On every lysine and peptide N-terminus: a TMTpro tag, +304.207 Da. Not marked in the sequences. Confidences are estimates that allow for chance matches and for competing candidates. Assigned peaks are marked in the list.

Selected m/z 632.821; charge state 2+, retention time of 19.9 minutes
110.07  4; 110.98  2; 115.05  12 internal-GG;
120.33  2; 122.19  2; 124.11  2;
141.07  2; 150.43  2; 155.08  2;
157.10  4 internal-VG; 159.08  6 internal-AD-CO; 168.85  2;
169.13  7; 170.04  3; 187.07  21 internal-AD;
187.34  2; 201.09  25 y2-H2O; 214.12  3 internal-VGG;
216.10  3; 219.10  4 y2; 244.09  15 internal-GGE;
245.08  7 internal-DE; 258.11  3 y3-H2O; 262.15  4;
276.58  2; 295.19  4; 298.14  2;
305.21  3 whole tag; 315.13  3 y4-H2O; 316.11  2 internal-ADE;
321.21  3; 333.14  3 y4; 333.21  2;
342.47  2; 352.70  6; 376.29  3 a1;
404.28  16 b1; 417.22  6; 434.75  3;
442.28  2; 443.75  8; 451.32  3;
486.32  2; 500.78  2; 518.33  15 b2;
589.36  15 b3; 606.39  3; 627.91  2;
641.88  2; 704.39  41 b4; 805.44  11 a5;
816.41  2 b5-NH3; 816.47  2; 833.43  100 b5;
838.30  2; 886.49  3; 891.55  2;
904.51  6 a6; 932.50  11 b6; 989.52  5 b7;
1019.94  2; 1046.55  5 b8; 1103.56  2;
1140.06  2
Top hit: VNADEVGGEA
Conf.: almost certain, 99%
Modified residues: only the fixed ones | Chemical formula: C46[13C]7H86N12[15N]2O21 | Theoretical neutral mass: 1263.6268 Da | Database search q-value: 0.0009 | Precursor neutral mass: 1263.627 Da | Stretches of unproven order: E9-A10

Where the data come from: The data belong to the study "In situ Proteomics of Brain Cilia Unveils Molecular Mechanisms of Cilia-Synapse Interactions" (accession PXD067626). Sampled organism(s): Mus musculus. Experimental condition: extract: streptavidin-enriched biotinylated proteins; fraction: fraction 2. Digested with trypsin. Acquired with HCD fragmentation.